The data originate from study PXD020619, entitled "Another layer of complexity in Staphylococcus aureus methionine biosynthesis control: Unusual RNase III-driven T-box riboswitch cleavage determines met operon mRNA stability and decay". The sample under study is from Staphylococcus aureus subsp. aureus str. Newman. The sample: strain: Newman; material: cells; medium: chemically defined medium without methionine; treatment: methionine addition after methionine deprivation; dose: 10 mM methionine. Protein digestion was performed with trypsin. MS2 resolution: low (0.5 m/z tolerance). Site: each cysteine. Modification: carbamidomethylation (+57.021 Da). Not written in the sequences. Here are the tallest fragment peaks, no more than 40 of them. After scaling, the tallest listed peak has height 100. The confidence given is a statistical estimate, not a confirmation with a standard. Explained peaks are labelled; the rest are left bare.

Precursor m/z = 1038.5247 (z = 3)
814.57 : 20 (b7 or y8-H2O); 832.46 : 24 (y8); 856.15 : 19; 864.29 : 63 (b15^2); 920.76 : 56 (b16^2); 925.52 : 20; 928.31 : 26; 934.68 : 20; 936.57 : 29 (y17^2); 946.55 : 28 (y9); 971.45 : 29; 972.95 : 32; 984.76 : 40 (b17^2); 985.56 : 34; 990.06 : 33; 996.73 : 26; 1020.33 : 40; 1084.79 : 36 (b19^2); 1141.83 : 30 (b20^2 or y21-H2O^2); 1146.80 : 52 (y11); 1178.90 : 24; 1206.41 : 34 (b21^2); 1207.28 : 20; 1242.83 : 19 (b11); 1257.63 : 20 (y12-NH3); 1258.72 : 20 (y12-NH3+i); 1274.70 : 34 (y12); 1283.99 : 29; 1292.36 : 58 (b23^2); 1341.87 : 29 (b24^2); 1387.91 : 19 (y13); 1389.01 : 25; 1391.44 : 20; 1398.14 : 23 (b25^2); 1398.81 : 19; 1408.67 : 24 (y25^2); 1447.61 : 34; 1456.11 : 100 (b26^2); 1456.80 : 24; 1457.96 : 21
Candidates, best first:
1) KAVEQEENDAKKDQLLQSLNEGDVIDGK	99%
Chemical formula: C130H217N37O51
Calculated monoisotopic mass: 3112.5524 Da
Bonds covered: 12 of 27
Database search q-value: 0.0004
Source protein: Small ribosomal subunit protein bS1 (rpsA, A0A0H3K8N9)
Organism: Staphylococcus aureus
Precursor neutral mass: 3112.552 Da